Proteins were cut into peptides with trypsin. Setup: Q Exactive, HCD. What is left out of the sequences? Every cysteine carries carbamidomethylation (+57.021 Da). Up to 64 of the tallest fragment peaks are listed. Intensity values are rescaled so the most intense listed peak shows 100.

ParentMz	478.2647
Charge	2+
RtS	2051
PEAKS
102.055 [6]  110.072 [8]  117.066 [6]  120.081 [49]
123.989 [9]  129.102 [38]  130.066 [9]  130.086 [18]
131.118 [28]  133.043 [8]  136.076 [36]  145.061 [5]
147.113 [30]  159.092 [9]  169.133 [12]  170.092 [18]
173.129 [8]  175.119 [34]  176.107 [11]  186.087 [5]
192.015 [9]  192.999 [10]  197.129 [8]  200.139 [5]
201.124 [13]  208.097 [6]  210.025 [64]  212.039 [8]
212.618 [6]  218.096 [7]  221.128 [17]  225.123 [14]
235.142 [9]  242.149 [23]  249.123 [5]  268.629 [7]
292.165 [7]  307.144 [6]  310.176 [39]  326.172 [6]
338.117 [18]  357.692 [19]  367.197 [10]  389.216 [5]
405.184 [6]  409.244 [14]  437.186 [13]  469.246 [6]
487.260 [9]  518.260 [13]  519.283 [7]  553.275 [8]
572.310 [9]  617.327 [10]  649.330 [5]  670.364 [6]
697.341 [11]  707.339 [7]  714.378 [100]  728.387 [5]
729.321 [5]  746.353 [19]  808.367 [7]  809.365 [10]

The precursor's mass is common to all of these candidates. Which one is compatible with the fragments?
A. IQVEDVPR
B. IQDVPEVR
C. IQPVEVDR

It is C, IQPVEVDR. Matched b and y ions by option: 4 for A, 4 for B and 7 for C.

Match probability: 98%
Fragment matches: 714.38 y6 | 175.12 y1 | 242.15 b2 | 357.69 y6 2+ | 225.12 b2-NH3 | 518.26 y4 | 697.34 y6-NH3 | 617.33 y5 | 102.06 imm. E | 326.17 internal-PVE | 389.22 y3